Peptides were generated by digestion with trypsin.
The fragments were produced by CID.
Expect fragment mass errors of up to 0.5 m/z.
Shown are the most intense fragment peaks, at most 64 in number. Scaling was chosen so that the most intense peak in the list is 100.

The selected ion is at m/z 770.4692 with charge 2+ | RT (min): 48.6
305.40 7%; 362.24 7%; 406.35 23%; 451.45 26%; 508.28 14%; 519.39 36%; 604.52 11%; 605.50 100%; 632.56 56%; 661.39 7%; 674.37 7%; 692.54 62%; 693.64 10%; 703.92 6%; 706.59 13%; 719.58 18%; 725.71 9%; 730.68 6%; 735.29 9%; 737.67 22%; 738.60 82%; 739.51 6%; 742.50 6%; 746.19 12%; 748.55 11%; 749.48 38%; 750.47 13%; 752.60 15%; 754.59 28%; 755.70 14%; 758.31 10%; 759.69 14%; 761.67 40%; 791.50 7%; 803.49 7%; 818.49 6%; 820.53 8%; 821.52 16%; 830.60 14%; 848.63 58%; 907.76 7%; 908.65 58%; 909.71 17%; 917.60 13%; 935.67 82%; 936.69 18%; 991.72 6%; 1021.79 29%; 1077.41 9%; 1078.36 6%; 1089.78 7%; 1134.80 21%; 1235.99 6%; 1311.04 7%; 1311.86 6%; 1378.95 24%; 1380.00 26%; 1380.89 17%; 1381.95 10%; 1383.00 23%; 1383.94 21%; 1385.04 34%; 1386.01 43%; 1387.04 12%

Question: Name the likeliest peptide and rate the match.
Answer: [+304.2071]-TLLSESPGK[+304.2071] [very high]

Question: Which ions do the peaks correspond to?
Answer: y1 +K[+304.2071] (451.45), y3 +PG (605.50), y4 +S (692.54), y5 +E (821.52), y6 +S (908.65), y7 +L (1021.79), y8 +L (1134.80), b1 +[+304.2071]-T (406.35), b2 +L (519.39), b3 +L (632.56), b4 +S (719.58), b5 +E (848.63), b6 +S (935.67), b8 +PG (1089.78), y5-H2O (803.49), b5-H2O (830.60), b6-H2O (917.60), a3 (604.52), a5 (820.53), precursor-H2O²⁺ (761.67), y4 iso1 (693.64), y6 iso1 (909.71), b6 iso1 (936.69)

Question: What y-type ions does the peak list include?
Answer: y1, y3, y4, y5, y6, y7 and y8.